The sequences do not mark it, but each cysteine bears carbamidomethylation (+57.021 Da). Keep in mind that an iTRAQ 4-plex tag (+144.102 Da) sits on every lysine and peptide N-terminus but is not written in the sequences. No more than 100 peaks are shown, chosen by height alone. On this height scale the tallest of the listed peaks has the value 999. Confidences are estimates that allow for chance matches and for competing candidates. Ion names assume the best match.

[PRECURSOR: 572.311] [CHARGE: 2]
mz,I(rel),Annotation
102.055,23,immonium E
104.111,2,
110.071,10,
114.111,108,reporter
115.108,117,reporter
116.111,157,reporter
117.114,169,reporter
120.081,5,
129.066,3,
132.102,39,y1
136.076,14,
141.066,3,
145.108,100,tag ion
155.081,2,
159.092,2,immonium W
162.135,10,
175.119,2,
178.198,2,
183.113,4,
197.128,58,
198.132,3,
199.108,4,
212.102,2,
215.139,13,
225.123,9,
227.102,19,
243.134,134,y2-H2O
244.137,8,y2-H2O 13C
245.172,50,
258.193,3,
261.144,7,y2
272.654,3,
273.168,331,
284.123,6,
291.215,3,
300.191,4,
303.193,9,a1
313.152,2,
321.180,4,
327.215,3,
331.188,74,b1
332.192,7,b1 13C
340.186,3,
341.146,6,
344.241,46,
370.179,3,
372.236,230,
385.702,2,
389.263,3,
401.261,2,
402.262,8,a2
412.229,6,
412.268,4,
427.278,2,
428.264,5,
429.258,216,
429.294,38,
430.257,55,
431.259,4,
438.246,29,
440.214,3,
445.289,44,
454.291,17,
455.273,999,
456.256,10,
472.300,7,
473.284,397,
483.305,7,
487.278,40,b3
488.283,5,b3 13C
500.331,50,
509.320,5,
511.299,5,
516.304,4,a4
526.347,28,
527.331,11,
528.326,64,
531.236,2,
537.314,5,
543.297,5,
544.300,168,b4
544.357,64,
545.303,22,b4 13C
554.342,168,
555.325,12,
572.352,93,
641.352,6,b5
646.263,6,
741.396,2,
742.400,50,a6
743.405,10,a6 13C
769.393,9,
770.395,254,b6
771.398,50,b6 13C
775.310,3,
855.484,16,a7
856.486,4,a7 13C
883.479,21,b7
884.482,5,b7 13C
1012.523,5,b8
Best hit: WVGGPEIEL
Confidence: 0.99
Modifications: only the fixed ones | Monoisotopic mass: 1142.6094 Da | Share of listed intensity explained: 33% | Bonds covered: 7 of 8 | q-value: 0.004 | Source protein: T-complex protein 1 subunit epsilon (Cct5, P80316) | Species: Mus musculus | Stretches of unproven order: V2-G3

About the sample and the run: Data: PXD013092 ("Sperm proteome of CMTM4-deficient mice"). Species sampled: Mus musculus. Sample conditions: material: sperm; itraq mix: Cmtm4 knockout and wild type. The enzyme used for digestion was trypsin. For these measurements the instrument was Q Exactive.